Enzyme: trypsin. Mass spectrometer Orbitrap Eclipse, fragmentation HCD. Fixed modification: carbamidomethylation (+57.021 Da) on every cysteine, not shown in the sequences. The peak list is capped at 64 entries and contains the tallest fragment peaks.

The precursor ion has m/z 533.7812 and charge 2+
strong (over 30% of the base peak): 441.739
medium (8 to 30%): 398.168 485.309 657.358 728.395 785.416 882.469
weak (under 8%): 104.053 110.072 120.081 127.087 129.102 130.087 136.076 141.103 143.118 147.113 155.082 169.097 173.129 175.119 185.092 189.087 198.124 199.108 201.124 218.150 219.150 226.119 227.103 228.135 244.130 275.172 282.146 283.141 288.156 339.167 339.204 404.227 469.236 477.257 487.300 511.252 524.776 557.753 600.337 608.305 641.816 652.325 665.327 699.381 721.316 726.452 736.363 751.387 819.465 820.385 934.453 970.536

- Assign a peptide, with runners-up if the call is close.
  (ac)-AAPGAGDPLGAK
ID confidence: 99%

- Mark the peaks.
  y1: 147.11
y2: 218.15
y3: 275.17
y5: 485.31
y6: 600.34
y7: 657.36
y8: 728.40
y9: 785.42
y10: 882.47
y10(2+): 441.74
y11(2+): 477.26
b2: 185.09
b3: 282.15
b4: 339.17
y1-18: 129.10
y1-17: 130.09
y2-17: 201.12
prec-18(2+): 524.78
PG-28 internal: 127.09
AP-28 internal: 141.10
PG internal: 155.08
AP internal: 169.10
APG internal: 226.12
PGAG internal: 283.14
PLGA internal: 339.20
PGAGD internal: 398.17

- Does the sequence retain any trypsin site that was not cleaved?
  The peptide contains none.

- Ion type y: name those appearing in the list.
  y1, y2, y3, y5, y6, y7, y8, y9, y10 and y11.

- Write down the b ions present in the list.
  b2, b3 and b4.

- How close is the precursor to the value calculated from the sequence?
  The deviation from the calculated m/z of 533.7800 is +2.2 ppm.